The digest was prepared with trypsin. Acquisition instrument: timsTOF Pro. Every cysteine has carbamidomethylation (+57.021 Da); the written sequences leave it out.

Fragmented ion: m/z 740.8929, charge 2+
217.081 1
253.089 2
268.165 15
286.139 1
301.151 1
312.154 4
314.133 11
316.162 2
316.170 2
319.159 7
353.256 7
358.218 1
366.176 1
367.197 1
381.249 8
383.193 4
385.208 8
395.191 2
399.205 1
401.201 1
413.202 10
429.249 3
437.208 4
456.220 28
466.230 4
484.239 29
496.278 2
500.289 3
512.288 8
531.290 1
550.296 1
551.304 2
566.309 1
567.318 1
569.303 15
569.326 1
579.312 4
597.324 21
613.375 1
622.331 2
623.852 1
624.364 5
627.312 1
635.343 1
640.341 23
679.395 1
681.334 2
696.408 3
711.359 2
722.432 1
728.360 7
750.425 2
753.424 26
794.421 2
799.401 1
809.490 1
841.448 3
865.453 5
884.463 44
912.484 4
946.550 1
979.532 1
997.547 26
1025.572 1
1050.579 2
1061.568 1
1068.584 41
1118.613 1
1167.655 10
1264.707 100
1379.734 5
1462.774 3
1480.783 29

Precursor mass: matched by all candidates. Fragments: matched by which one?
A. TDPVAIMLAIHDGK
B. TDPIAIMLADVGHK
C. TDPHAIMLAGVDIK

Choice A (TDPVAIMLAIHDGK). Matched b and y ions stand at 20 for A, 5 for B and 6 for C.

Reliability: very high
Matched peaks: 217.081 b2, 268.165 internal PVA, 286.139 a3, 301.151 y3-18, 312.154 internal DPV, 314.133 b3, 316.170 internal AIM, 319.159 y3, 358.218 internal IML, 366.176 internal IHD, 381.249 internal PVAI, 383.193 internal DPVA, 385.208 a4, 395.191 b4-18, 413.202 b4, 456.220 y4, 466.230 b5-18, 484.239 b5, 512.288 internal PVAIM, 569.303 y5, 569.326 a6, 579.312 b6-18, 597.324 b6, 622.331 y6-18, 623.852 y12-18^2, 640.341 y6, 728.360 b7, 753.424 y7, 841.448 b8, 884.463 y8, 912.484 b9, 979.532 y9-18, 997.547 y9, 1025.572 b10, 1050.579 y10-18, 1068.584 y10, 1167.655 y11, 1264.707 y12, 1379.734 y13, 1480.783 precursor